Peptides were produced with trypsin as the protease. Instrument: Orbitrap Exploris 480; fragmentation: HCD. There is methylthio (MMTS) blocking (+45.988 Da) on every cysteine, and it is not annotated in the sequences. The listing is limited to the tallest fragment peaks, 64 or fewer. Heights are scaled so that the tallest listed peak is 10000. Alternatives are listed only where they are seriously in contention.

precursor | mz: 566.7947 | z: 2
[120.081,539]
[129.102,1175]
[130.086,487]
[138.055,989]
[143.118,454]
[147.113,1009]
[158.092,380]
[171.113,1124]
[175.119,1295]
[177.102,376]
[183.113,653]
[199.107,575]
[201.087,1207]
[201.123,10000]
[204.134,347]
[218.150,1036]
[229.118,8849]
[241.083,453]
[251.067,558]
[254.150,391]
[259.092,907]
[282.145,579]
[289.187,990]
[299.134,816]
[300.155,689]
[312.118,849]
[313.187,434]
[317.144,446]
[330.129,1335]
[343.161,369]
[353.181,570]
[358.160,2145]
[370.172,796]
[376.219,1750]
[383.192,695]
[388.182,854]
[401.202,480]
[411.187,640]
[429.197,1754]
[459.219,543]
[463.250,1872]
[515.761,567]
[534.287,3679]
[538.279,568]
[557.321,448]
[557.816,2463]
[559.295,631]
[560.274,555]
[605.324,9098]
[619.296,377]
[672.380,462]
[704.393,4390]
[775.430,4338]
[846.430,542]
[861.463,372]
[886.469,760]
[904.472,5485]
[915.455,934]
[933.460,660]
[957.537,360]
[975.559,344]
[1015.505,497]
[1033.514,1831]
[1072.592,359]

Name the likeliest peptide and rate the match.
VEEAVAASSAAK
Match probability: 99%

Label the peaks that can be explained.
y1 (147.113) | y2 (218.150) | y3 (289.187) | y4 (376.219) | y5 (463.250) | y6 (534.287) | y7 (605.324) | y8 (704.393) | y9 (775.430) | y10 (904.472) | y11 (1033.514) | b2 (229.118) | b3 (358.160) | b4 (429.197) | y1-H2O (129.102) | y1-NH3 (130.086) | y10-H2O (886.469) | y11-H2O (1015.505) | b4-H2O (411.187) | a2 (201.123) | a4 (401.202) | int AV-CO (143.118) | int AV (171.113) | int EA (201.087) | int EE-H2O (241.083) | int EE (259.092) | int EAV-H2O (282.145) | int EAV (300.155) | int EEA-H2O (312.118) | int AVAA (313.187) | int AASS (317.144) | int EEA (330.129)

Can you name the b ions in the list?
b2, b3 and b4.

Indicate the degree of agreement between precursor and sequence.
Theoretical m/z 566.7959; mass error -2.0 ppm.

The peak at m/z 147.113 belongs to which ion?
m/z: 147.113 | Ion: y1 | Description: the last residue (K), charge 1+

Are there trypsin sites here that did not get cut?
No missed cleavages.